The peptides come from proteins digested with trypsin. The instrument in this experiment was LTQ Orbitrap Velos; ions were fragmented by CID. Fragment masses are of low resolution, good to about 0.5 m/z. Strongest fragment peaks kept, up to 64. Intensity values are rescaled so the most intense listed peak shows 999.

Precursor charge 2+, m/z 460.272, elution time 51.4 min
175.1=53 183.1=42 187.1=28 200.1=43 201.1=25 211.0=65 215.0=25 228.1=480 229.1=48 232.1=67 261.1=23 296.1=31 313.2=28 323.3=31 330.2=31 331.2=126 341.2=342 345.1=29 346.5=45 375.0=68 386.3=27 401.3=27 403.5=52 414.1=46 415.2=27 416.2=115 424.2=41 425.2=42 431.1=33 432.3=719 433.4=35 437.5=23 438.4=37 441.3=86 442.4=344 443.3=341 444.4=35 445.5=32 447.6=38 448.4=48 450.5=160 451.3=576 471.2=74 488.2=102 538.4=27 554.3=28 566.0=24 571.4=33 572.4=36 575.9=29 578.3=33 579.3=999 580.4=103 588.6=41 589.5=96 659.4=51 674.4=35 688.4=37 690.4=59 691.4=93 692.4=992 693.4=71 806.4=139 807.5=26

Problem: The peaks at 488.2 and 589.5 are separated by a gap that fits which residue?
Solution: Here the gap is 101.3, a match for threonine (T) with its residue mass of 101.0.

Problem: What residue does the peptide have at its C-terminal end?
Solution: Arginine, R.

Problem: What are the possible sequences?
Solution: INLFTVGR
How sure: very strong

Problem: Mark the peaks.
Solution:
y1	175.1
a2	200.1
b2-NH3	211.0
b2	228.1
y2	232.1
b3-H2O	323.3
y3	331.2
b3	341.2
y4	432.3
y4 isotope	433.4
prec-H2O 2+	451.3
b4-NH3	471.2
b4	488.2
b5-H2O	571.4
b5-NH3	572.4
y5	579.3
y5 isotope	580.4
b5	589.5
y6-H2O	674.4
b6	688.4
y6	692.4
y6 isotope	693.4
y7	806.4
y7 isotope	807.5

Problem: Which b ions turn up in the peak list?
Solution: b2, b3, b4, b5 and b6.

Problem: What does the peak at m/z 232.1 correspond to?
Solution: It is y2 at m/z 232.1: the last 2 residues (GR), charge 1+.